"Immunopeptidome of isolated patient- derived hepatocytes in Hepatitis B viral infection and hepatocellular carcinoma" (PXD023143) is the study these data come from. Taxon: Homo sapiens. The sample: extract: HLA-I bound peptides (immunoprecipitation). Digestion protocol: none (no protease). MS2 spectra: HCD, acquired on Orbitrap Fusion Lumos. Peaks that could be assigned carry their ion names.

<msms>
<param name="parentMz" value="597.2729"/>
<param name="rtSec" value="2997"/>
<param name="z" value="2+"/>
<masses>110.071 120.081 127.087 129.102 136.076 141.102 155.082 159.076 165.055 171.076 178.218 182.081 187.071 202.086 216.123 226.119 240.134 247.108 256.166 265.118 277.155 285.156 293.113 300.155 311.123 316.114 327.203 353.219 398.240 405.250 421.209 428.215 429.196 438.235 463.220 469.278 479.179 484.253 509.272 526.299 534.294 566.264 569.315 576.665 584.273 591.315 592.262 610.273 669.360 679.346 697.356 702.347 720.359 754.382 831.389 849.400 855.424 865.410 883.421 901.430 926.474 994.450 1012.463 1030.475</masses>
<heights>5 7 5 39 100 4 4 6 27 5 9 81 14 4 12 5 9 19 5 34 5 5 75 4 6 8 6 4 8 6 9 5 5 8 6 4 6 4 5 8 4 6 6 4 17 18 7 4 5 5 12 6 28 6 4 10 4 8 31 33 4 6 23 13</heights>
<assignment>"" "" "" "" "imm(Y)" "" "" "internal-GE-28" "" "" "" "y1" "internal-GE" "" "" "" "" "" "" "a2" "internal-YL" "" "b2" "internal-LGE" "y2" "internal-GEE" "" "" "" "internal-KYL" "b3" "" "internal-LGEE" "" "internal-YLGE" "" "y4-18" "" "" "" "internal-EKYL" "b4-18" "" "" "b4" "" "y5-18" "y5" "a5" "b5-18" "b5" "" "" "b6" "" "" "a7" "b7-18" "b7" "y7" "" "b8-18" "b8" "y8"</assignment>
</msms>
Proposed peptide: YEKYLGEEY
Confidence: near certain
Chemical formula: C56H76N10O19
Precursor mass error: +2.0 ppm
From protein: Serotransferrin (TF, P02787)
Position in protein: 666-674
Measured neutral mass: 1192.531 Da